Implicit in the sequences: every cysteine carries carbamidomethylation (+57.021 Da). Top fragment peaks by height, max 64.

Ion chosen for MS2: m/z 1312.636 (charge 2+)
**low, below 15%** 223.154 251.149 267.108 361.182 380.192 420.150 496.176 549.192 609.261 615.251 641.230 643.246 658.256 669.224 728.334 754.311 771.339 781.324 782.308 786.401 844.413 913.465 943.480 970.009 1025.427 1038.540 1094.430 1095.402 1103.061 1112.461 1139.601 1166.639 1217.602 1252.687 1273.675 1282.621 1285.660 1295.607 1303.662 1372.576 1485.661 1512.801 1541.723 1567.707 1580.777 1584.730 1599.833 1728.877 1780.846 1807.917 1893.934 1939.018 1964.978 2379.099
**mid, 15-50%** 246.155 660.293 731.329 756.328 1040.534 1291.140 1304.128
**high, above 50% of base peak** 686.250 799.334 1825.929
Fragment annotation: internal-HI-CO = 223.154; y2+ = 246.155; internal-HI = 251.149; internal-EH = 267.108; y3+ = 361.182; internal-EHI = 380.192; b3+ = 420.150; internal-NDEH = 496.176; b4+ = 549.192; a5+ = 658.256; y6+ = 660.293; b5-NH3+ = 669.224; b5+ = 686.250; y7+ = 731.329; a6+ = 771.339; b6-H2O+ = 781.324; b6-NH3+ = 782.308; b6+ = 799.334; y8+ = 844.413; y17++ = 913.465; y9+ = 943.480; y18++ = 970.009; b8+ = 1025.427; y19++ = 1038.540; y10+ = 1040.534; y20++ = 1103.061; b9+ = 1112.461; y11+ = 1139.601; y22++ = 1217.602; y12+ = 1252.687; parent-NH3++ = 1304.128; b11+ = 1372.576; b12+ = 1485.661; y14+ = 1512.801; b13-NH3+ = 1567.707; b13+ = 1584.730; y15+ = 1599.833; y16+ = 1728.877; b15+ = 1780.846; y17-H2O+ = 1807.917; y17+ = 1825.929; b16+ = 1893.934; y18+ = 1939.018; b17+ = 1964.978; b21+ = 2379.099
Best match: (+43.01)-FNDEHIPESPYLVPVIAPSDDAR (very strong)
Mods: carbamylation on the N-terminus
Chemical formula: C117H174N30O39
Calculated monoisotopic mass: 2623.2554 Da
Intensity explained: 88%
Bonds covered: 17 of 22
Protein's organism: Homo sapiens
Observed mass: 2623.257 Da
Residues the ladder does not order: N2-D3, P10-Y11, P18-D20, A22-R23

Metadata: The sample comes from Homo sapiens. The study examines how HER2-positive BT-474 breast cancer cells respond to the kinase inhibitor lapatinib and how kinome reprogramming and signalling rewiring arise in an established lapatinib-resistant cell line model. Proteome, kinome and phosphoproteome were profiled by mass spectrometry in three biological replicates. Experimental condition: strain: BT-474; material: cultured breast cancer cells; extract: full proteome, hydrophilic strong anion exchange fractionation; fraction: 21. Digestion enzyme: trypsin. Fragmentation type: HCD.